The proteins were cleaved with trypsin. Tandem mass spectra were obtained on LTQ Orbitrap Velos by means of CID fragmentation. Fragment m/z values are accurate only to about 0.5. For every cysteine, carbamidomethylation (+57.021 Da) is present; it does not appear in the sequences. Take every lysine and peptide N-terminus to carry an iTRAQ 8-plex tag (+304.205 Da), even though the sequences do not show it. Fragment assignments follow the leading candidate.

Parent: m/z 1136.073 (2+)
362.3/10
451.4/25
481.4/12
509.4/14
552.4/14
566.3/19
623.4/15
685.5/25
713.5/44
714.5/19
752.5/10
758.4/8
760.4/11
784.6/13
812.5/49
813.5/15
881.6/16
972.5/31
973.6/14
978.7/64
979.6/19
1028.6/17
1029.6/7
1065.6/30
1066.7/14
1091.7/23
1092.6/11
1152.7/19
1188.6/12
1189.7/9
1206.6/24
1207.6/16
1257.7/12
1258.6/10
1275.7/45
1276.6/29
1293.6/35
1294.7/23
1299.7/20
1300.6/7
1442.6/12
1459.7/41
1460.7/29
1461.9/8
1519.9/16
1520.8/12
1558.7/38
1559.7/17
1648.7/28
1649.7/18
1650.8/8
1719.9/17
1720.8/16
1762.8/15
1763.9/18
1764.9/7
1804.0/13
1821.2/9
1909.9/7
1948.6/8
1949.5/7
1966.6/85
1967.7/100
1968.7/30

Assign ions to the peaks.
362.3 [b1] | 451.4 [y1] | 481.4 [a2] | 509.4 [b2] | 552.4 [y2] | 566.3 [b3] | 623.4 [y3] | 685.5 [a4] | 713.5 [b4] | 714.5 [b4 isotope] | 752.5 [y4] | 812.5 [b5] | 813.5 [b5 isotope] | 881.6 [y5] | 972.5 [b6] | 973.6 [b6 isotope] | 978.7 [y6] | 979.6 [y6 isotope] | 1065.6 [y7] | 1066.7 [y7 isotope] | 1152.7 [y8] | 1188.6 [b8-18] | 1189.7 [b8-18 isotope] | 1206.6 [b8] | 1207.6 [b8 isotope] | 1275.7 [b9-18] | 1276.6 [b9-18 isotope] | 1293.6 [b9] | 1294.7 [b9 isotope] | 1299.7 [y9] | 1300.6 [y9 isotope] | 1442.6 [y10-17] | 1459.7 [y10] | 1460.7 [y10 isotope] | 1519.9 [b11] | 1520.8 [b11 isotope] | 1558.7 [y11] | 1559.7 [y11 isotope] | 1648.7 [b12] | 1649.7 [b12 isotope] | 1719.9 [b13] | 1720.8 [b13 isotope] | 1762.8 [y13] | 1763.9 [y13 isotope] | 1909.9 [y14]

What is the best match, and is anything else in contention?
{"GFGFVCFSSPEEATK": "very strong"}

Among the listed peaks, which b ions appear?
b1, b2, b3, b4, b5, b6, b8, b9, b11, b12 and b13.

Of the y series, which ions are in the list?
y1, y2, y3, y4, y5, y6, y7, y8, y9, y10, y11, y13 and y14.

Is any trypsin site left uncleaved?
No.